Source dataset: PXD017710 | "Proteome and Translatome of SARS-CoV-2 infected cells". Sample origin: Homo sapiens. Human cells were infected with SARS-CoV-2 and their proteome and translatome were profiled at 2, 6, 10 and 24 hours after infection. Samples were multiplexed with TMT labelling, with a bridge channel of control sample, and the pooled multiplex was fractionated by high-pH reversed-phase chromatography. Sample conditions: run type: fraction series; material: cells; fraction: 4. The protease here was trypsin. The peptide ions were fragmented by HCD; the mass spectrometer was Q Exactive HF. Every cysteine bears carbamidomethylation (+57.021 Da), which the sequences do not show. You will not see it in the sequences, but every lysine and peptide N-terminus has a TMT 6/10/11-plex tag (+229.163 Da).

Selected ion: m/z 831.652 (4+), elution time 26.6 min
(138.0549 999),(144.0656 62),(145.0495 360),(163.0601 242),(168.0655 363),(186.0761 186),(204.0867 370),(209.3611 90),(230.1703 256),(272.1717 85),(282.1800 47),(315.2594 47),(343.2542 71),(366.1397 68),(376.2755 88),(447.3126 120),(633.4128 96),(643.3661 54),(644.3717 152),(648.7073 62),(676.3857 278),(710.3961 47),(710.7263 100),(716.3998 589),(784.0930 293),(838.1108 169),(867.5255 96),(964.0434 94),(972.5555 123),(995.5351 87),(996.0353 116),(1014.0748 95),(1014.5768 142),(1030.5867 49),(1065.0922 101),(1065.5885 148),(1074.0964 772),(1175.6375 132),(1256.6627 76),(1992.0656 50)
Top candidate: IAN(HexNAc2Hex6)ETRYPHSVAK via the M+1 peak
Estimated confidence: probable
PTMs: an N-glycan of composition HexNAc2Hex6 on N3 | Theoretical neutral mass: 3321.5751 Da | Intensity explained: 71% | Protein: Beta-glucuronidase (GUSB, P08236) | Protein positions: 629-641 | Neutral mass: 3322.579 Da (M+1 peak) | Residues whose order the peaks leave open: A2-E4, T5-R6, P8-H9, S10-V11
Marked peaks:
* 138.0549 = ox HexNAc fragment
* 144.0656 = ox HexNAc fragment
* 168.0655 = ox HexNAc-2H2O
* 186.0761 = ox HexNAc-H2O
* 204.0867 = ox HexNAc
* 230.1703 = whole tag
* 315.2594 = a1
* 343.2542 = b1
* 366.1397 = ox HexHexNAc
* 376.2755 = y1
* 447.3126 = y2
* 633.4128 = y4
* 644.3717 = y9^2
* 648.7073 = Y0^3
* 716.3998 = Y1^3
* 784.0930 = Y2^3
* 838.1108 = Y3^3
* 867.5255 = y6
* 972.5555 = Y0^2
* 1030.5867 = y7
* 1074.0964 = Y1^2
* 1175.6375 = Y2^2
* 1256.6627 = Y3^2